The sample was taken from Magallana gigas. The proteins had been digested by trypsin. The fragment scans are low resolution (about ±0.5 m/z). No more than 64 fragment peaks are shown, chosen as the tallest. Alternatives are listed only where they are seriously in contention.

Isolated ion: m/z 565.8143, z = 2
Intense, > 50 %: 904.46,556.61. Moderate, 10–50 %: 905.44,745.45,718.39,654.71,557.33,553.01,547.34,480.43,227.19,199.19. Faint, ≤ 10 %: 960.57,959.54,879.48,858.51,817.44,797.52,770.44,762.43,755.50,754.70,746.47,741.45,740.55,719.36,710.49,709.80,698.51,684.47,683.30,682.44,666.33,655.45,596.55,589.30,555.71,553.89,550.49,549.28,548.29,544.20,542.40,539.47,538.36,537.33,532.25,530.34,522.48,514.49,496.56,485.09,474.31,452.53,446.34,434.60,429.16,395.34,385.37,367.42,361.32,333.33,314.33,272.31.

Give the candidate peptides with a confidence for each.
LISVEDLWR (99%)

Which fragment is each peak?
361.32 (y2), 474.31 (y3), 589.30 (y4), 718.39 (y5), 817.44 (y6), 904.46 (y7), 227.19 (b2), 314.33 (b3), 542.40 (b5), 770.44 (b7), 395.34 (b4-H2O), 199.19 (a2), 556.61 (precursor-H2O++), 719.36 (y5 M+1), 905.44 (y7 M+1)

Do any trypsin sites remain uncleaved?
Zero missed sites.

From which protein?
Stromal interaction molecule 1 (CGI_10022563, K1QEU3), residues 168 to 176 (other genes whose proteins hold it: 2).

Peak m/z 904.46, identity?
m/z 904.46 is due to y7, that is, the last 7 residues (SVEDLWR), charge 1+.